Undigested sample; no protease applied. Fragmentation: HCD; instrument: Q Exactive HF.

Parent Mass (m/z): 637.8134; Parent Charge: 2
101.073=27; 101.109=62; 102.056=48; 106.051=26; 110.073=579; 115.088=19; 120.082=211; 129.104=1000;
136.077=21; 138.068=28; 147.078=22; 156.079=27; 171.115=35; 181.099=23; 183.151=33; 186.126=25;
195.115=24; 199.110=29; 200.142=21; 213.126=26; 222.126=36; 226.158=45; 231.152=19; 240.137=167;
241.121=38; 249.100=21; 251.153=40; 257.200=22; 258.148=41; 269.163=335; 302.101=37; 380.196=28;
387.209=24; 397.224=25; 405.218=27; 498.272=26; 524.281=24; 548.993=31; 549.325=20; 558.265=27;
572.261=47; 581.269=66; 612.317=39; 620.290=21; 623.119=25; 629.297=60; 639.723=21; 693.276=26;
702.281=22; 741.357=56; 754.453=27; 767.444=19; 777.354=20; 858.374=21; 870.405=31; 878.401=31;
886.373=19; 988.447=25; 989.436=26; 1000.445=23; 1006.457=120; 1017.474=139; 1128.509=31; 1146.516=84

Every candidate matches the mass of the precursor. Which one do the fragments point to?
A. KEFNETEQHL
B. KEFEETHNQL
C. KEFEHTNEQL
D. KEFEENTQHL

The answer is D.

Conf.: 99%
Annotated peaks: 101.073 immonium Q | 101.109 a1 | 102.056 immonium E | 110.073 immonium H | 120.082 immonium F | 240.137 b2-H2O | 241.121 b2-NH3 | 251.153 y2-H2O | 258.148 b2 | 269.163 y2 | 380.196 y3-NH3 | 387.209 b3-H2O | 397.224 y3 | 405.218 b3 | 498.272 y4 | 572.261 b9++ | 612.317 y5 | 629.297 precursor-NH3++ | 741.357 y6 | 777.354 b6 | 870.405 y7 | 878.401 b7 | 988.447 b8-H2O | 989.436 b8-NH3 | 1000.445 y8-NH3 | 1006.457 b8 | 1017.474 y8 | 1128.509 y9-H2O | 1146.516 y9